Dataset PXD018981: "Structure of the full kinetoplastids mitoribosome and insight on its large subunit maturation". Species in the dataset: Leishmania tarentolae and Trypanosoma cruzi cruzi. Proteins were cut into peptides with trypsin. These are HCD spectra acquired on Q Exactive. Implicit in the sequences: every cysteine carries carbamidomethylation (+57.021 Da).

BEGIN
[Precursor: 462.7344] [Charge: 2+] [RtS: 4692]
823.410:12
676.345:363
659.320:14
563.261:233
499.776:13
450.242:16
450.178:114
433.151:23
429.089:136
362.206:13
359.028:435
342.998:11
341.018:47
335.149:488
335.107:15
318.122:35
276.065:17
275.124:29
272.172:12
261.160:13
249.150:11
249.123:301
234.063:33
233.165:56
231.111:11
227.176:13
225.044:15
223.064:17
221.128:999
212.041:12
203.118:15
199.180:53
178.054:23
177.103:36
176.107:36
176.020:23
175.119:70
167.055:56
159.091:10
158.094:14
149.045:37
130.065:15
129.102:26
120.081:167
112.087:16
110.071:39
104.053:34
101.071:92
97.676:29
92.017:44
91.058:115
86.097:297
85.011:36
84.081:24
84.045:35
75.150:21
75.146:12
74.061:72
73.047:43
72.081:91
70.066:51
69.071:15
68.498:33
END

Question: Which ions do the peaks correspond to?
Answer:
| m/z | ion |
|---|---|
| 175.119 | y1 +R |
| 335.149 | y2 +C |
| 450.178 | y3 +D |
| 563.261 | y4 +I |
| 676.345 | y5 +I |
| 823.410 | y6 +F |
| 249.123 | b2 +TF |
| 362.206 | b3 +I |
| 158.094 | y1-NH3 |
| 318.122 | y2-NH3 |
| 433.151 | y3-NH3 |
| 659.320 | y5-NH3 |
| 231.111 | b2-H2O |
| 74.061 | a1 |
| 221.128 | a2 |
| 199.180 | internal-II-CO |
| 227.176 | internal-II |
| 233.165 | internal-FI-CO |
| 261.160 | internal-FI |
| 276.065 | internal-DC |
| 86.097 | imm L/I |
| 112.087 | imm R-NH3 |
| 120.081 | imm F |

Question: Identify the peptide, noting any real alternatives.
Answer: TFIIDCR, firm